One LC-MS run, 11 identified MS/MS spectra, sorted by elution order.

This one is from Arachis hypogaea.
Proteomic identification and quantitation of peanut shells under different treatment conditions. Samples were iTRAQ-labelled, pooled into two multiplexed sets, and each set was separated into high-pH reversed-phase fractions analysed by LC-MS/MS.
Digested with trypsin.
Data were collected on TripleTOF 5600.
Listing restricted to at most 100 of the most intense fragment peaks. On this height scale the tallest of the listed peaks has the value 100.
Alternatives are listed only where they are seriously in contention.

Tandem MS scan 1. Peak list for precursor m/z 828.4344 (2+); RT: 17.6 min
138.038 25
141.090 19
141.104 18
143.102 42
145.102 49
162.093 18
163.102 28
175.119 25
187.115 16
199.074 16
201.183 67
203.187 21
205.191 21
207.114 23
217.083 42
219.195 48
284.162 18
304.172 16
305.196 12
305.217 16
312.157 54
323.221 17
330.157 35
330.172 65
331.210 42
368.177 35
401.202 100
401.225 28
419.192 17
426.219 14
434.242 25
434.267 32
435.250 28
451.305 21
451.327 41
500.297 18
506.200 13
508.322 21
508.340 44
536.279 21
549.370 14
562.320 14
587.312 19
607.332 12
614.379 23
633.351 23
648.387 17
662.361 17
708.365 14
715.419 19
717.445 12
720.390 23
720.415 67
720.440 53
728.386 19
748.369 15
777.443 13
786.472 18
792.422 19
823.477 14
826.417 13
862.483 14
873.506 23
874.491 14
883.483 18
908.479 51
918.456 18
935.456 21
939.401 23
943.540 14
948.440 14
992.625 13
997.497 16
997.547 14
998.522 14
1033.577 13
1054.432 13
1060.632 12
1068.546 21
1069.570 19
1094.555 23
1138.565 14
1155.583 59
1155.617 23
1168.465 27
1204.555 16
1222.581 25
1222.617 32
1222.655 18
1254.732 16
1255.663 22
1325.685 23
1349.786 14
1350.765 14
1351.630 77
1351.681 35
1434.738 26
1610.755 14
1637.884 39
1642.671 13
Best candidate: (itraq8)-EQADSLTFEGVR (90%)
Bond coverage: 8 of 11
Ion assignments: [(908.479, "y8"), (331.210, "y3"), (1222.617, "y11"), (175.119, "y1"), (633.351, "b3"), (1094.555, "y10"), (748.369, "b4"), (562.320, "b2"), (708.365, "y6"), (607.332, "y5")]

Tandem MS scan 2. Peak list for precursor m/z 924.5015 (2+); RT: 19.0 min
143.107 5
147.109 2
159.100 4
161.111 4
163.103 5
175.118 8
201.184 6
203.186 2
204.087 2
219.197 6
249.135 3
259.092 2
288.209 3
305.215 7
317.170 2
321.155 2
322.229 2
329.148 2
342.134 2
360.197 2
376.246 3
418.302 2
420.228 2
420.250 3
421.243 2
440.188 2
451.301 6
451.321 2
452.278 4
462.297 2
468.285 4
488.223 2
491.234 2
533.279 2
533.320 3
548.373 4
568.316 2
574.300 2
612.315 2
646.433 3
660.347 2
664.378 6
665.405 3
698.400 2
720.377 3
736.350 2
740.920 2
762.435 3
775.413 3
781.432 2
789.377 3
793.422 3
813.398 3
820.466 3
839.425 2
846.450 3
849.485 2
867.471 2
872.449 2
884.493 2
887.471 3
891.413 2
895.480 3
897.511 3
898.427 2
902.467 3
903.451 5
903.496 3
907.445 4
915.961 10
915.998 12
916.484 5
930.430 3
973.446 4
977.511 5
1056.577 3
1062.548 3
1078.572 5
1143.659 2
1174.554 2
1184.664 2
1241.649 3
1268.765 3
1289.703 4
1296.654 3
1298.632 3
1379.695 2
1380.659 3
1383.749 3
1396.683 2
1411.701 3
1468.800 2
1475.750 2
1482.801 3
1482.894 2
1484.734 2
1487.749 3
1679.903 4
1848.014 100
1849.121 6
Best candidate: (itraq8)-FGFNREEGGIVYR (90%)
Bond coverage: 7 of 12
Ion assignments: [(915.961, "prec-NH3²⁺"), (175.118, "y1"), (664.378, "y6"), (1078.572, "y9"), (452.278, "b1"), (1298.632, "b9"), (775.413, "y7-H2O"), (793.422, "y7"), (1411.701, "b10"), (612.315, "b8-H2O²⁺"), (420.228, "y3-NH3"), (1379.695, "y12-NH3"), (1396.683, "y12"), (321.155, "y2-NH3")]

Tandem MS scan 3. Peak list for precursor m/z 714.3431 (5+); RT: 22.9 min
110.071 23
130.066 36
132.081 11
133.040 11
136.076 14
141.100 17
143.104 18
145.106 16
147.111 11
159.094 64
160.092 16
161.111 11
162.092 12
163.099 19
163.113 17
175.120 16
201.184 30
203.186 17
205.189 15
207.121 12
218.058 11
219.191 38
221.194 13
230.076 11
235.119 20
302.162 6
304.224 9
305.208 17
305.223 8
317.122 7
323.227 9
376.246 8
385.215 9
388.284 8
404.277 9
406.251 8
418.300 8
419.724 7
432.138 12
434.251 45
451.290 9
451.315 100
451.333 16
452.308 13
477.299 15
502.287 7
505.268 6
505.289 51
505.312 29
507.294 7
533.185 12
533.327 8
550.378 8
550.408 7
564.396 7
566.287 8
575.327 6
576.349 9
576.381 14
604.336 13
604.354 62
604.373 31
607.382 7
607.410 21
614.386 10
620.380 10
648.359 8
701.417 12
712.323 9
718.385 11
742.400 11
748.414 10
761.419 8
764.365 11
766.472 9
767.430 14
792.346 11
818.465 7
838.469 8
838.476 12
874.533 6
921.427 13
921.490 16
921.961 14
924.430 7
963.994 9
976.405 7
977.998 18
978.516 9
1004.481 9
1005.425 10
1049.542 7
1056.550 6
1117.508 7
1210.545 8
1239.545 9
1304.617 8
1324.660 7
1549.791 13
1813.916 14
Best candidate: (itraq8)-EAVPHPDDRVEYELWTNSNDEC(cam)GVK(itraq8) (90%)
Bond coverage: 12 of 24
Ion assignments: [(451.315, "y1"), (159.094, "imm W"), (604.354, "b3"), (505.289, "b2"), (434.251, "b1"), (110.071, "imm H"), (607.410, "y3"), (977.998, "b14²⁺"), (305.208, "intact tag"), (477.299, "a2"), (767.430, "y4"), (136.076, "imm Y"), (921.427, "b13²⁺"), (1549.791, "b11"), (701.417, "b4"), (385.215, "internal RVE"), (712.323, "internal PDDRVE"), (838.469, "b5"), (550.378, "y2"), (406.251, "a1")]

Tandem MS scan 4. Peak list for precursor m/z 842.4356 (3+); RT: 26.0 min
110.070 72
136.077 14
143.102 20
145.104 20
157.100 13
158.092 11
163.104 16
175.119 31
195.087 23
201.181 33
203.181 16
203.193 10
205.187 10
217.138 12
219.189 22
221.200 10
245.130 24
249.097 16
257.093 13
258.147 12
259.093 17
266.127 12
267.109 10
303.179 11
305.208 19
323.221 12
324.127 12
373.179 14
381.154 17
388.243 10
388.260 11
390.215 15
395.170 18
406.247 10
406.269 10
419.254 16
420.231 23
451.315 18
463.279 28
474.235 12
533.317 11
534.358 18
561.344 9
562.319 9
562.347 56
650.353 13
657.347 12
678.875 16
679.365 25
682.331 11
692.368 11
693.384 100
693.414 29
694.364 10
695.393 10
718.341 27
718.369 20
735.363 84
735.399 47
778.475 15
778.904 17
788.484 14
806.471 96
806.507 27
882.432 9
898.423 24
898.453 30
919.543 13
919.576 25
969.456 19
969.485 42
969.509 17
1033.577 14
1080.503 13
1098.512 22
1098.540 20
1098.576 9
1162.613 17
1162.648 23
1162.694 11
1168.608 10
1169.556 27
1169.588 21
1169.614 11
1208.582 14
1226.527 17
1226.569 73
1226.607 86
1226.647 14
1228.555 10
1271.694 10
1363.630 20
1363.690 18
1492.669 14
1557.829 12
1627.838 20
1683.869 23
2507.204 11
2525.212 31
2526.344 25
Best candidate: (itraq8)-TGVMLINEHGAEAYPFTSQR (99%)
Bond coverage: 15 of 19
Species: Arachis hypogaea
Ion assignments: [(693.384, "b4"), (806.471, "b5"), (1226.569, "y11"), (110.070, "imm H"), (562.347, "b3"), (969.485, "y8"), (175.119, "y1"), (898.453, "y7"), (463.279, "b2"), (1169.556, "y10"), (718.341, "y6-NH3"), (245.130, "internal ML"), (195.087, "internal HG"), (1162.648, "b8"), (1098.512, "y9"), (1363.630, "y12"), (1627.838, "b13"), (534.358, "a3"), (395.170, "internal EHGA"), (778.904, "b12²⁺"), (678.875, "b10²⁺"), (249.097, "internal EH-H2O"), (390.215, "y3"), (778.475, "a5"), (1208.582, "y11-H2O"), (136.077, "imm Y"), (373.179, "y3-NH3"), (1492.669, "y13"), (1080.503, "y9-H2O"), (919.543, "b6"), (650.353, "b9²⁺"), (217.138, "internal ML-CO"), (324.127, "internal EHG"), (474.235, "y4-NH3"), (158.092, "y1-NH3"), (303.179, "y2"), (682.331, "y12²⁺"), (267.109, "internal EH")]

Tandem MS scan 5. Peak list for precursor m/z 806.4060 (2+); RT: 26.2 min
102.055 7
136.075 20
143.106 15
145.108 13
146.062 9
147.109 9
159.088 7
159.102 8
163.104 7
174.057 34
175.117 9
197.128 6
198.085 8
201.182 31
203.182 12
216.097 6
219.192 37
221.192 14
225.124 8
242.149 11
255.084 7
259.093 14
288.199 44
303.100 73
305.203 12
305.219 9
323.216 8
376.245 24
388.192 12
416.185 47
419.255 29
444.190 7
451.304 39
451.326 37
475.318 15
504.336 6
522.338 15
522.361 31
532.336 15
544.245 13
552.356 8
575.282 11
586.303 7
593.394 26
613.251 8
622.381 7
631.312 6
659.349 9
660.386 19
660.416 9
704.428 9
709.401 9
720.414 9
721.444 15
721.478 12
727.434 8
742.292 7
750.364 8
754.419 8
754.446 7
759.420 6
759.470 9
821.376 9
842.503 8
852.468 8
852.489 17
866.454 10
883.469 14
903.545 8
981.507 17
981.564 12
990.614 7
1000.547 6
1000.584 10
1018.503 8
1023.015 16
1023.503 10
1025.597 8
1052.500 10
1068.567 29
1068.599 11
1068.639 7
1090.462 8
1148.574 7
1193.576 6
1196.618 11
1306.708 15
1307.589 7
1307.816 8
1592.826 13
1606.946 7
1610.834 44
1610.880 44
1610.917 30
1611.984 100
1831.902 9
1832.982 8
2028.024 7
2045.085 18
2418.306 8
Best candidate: (ac)-MELQSEMQAAK(itraq8) (99%)
Bond coverage: 9 of 10
Ion assignments: [(303.100, "b2"), (416.185, "b3"), (451.326, "y1"), (174.057, "b1"), (522.361, "y2"), (1068.567, "y7"), (593.394, "y3"), (852.489, "y5"), (721.444, "y4"), (544.245, "b4"), (388.192, "a3"), (1196.618, "y8"), (146.062, "a1"), (704.428, "y4-NH3"), (1090.462, "b9"), (102.055, "imm E")]

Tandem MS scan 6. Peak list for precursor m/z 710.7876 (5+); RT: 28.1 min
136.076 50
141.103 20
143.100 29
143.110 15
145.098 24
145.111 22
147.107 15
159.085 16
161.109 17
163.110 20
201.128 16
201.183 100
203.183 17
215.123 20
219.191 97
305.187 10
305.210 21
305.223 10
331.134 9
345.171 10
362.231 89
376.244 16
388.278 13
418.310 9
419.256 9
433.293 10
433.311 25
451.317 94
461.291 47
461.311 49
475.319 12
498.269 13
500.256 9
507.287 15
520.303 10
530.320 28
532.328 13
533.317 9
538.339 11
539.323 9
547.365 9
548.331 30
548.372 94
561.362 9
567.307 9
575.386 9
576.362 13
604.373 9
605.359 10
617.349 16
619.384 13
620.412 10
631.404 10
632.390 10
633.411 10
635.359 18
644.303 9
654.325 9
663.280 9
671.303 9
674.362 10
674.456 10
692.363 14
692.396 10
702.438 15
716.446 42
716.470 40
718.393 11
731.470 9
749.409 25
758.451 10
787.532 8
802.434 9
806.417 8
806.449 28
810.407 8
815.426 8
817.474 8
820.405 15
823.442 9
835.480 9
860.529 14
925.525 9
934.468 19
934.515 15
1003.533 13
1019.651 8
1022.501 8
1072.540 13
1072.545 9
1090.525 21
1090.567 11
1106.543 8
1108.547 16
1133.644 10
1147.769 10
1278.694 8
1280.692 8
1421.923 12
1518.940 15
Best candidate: (itraq8)-GVSSGGGQSSLGYLFGSGEGEALK(itraq8)PAPK(itraq8) (90%)
Bond coverage: 13 of 27
Ion assignments: [(451.317, "y1"), (548.372, "y2"), (362.231, "b1"), (136.076, "imm Y"), (461.311, "b2"), (716.470, "y4"), (548.331, "b3"), (530.320, "b3-H2O"), (433.311, "a2"), (749.409, "b6"), (305.210, "intact tag"), (1090.525, "b10-H2O"), (635.359, "b4"), (1108.547, "b10"), (617.349, "b4-H2O"), (1518.940, "y9"), (934.515, "y22³⁺"), (692.396, "b5"), (731.470, "y8²⁺"), (806.417, "b7")]

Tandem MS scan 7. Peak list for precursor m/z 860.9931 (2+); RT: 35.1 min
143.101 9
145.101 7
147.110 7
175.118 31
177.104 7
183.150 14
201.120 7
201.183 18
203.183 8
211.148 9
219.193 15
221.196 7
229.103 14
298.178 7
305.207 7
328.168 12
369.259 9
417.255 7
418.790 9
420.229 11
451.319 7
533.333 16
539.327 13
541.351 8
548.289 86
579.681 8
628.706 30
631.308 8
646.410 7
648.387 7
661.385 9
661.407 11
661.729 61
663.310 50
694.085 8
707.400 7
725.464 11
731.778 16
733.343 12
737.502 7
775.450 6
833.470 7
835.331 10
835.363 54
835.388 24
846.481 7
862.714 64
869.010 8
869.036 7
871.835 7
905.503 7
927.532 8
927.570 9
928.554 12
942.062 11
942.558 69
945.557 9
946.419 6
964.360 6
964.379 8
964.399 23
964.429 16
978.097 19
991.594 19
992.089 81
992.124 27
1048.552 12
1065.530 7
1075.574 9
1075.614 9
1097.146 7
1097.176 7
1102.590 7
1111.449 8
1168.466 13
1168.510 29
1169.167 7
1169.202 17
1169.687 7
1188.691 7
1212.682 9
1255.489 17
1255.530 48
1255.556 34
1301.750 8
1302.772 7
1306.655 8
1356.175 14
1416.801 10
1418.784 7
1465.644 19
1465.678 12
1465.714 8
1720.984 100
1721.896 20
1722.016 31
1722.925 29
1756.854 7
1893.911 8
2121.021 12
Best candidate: (itraq8)-DIIGLQEQVFVR (90%)
Bond coverage: 5 of 11
Ion assignments: [(175.118, "y1"), (533.333, "b2"), (1075.574, "y9"), (927.532, "b6-NH3"), (1301.750, "y11"), (646.410, "b3"), (648.387, "y5"), (1188.691, "y10")]

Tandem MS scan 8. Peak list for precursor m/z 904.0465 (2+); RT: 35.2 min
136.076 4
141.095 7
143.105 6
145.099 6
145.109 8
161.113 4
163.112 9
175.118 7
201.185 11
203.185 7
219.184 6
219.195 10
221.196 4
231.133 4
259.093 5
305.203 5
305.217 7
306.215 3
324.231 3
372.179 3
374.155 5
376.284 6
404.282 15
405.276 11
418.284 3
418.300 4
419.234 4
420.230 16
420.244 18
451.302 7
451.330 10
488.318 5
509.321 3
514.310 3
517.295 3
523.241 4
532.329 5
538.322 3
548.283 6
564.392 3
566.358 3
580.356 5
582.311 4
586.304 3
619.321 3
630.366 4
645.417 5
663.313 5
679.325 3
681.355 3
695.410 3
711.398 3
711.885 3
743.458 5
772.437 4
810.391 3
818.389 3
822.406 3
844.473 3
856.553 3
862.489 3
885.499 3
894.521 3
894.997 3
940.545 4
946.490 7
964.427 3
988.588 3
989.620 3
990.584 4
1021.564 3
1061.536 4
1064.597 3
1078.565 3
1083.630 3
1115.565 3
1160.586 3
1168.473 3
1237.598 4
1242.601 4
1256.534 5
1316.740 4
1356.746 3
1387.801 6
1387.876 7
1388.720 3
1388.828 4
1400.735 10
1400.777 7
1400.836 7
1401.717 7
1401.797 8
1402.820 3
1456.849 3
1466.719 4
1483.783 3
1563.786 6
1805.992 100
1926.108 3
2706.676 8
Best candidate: (itraq8)-DPLIIEELEK(itraq8) (90%)
Bond coverage: 7 of 9
Species: Arachis hypogaea
Ion assignments: [(420.244, "b1"), (1387.801, "y9"), (743.458, "b4"), (580.356, "y2"), (630.366, "b3"), (1356.746, "b9"), (1064.597, "y6"), (517.295, "b2"), (856.553, "b5")]

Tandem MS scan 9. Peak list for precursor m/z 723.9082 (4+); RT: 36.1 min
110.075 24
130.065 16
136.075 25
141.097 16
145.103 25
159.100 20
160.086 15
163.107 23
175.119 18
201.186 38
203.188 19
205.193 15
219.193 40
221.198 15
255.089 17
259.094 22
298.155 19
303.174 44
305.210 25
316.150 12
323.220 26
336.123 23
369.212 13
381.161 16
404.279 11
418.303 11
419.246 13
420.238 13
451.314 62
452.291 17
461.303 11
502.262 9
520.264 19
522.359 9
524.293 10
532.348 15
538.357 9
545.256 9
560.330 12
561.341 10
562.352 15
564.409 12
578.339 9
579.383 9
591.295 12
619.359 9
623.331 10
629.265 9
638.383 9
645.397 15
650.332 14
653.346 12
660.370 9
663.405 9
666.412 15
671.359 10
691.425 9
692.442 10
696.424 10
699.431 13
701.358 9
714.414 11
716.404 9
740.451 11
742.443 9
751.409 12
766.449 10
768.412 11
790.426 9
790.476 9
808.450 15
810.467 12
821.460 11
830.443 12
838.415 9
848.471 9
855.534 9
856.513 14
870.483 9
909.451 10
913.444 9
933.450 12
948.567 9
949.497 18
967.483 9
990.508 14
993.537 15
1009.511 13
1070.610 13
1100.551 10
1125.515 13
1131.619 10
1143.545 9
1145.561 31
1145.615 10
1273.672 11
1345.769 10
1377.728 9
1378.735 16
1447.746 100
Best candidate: (itraq8)-K(itraq8)NLTEYLLSEDAVADGGGK(itraq8) (90%)
Bond coverage: 5 of 18
Species: Arachis hypogaea
Ion assignments: [(451.314, "y1"), (136.075, "imm Y"), (305.210, "intact tag"), (808.450, "y6"), (993.537, "b12²⁺"), (369.212, "y5²⁺"), (768.412, "y13²⁺"), (790.426, "y6-H2O")]
Looks chimeric with: (itraq8)-FTLFDGDISQQYK(itraq8), 3+, precursor 724.05. Ions: b3 666.412, y3 742.443, y6 1070.610, b7 1100.551

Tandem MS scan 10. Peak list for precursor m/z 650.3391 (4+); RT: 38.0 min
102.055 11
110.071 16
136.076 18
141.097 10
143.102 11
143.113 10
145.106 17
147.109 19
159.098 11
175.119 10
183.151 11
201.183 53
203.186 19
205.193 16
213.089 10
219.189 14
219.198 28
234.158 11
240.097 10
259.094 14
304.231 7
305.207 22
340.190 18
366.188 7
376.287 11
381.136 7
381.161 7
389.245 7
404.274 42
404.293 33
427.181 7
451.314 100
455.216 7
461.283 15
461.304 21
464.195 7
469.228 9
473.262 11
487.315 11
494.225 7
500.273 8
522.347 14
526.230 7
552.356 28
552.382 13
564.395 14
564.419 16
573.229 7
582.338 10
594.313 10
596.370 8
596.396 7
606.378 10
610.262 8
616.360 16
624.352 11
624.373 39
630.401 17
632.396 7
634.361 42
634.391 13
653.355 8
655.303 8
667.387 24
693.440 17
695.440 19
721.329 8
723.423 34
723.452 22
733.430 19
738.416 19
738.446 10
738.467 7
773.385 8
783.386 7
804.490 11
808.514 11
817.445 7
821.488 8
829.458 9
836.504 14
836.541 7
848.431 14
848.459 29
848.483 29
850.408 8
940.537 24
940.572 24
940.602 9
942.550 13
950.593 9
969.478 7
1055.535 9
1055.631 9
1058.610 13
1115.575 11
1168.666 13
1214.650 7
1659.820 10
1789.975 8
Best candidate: (itraq8)-VTEVDPLEEANFEQELK(itraq8) (99%)
Bond coverage: 9 of 16
Ion assignments: [(451.314, "y1"), (404.274, "b1"), (634.361, "b3"), (848.459, "b5"), (305.207, "intact tag"), (733.430, "b4"), (693.440, "y3"), (616.360, "b3-H2O"), (564.395, "y2"), (1058.610, "b7"), (376.287, "a1"), (487.315, "b2-H2O"), (606.378, "a3"), (821.488, "y4")]

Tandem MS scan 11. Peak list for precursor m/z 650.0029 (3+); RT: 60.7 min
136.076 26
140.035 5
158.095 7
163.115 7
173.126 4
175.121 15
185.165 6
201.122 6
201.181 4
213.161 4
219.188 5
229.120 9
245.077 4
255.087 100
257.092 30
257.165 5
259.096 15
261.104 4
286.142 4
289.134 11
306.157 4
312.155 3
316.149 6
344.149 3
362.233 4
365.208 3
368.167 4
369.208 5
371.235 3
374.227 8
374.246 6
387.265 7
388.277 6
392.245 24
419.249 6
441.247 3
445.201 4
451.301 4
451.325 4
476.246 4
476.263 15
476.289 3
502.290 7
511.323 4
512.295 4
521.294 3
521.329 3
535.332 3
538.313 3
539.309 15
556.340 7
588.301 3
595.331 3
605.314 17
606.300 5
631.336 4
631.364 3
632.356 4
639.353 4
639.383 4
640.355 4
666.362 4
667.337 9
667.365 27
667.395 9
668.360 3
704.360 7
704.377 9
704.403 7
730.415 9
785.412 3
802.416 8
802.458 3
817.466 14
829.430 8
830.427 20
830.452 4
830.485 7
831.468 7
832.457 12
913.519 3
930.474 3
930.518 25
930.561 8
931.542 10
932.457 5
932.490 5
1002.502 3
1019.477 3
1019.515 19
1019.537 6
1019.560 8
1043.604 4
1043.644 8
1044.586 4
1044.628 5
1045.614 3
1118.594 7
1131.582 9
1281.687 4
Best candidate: (itraq8)-SFQYVSDLVEGLMR (99%)
Bond coverage: 13 of 13
Ion assignments: [(667.365, "b3"), (136.076, "imm Y"), (392.245, "b1"), (830.427, "b4"), (1019.515, "y9"), (605.314, "y5"), (476.263, "y4"), (175.121, "y1"), (539.309, "b2"), (817.466, "y7"), (289.134, "y2-NH3"), (1131.582, "b7"), (704.377, "y6"), (1118.594, "y10"), (158.095, "y1-NH3"), (316.149, "internal SDL"), (419.249, "y3"), (932.490, "y8"), (639.383, "a3"), (286.142, "internal VEG"), (306.157, "y2"), (511.323, "a2"), (521.294, "b2-H2O"), (1002.502, "y9-NH3")]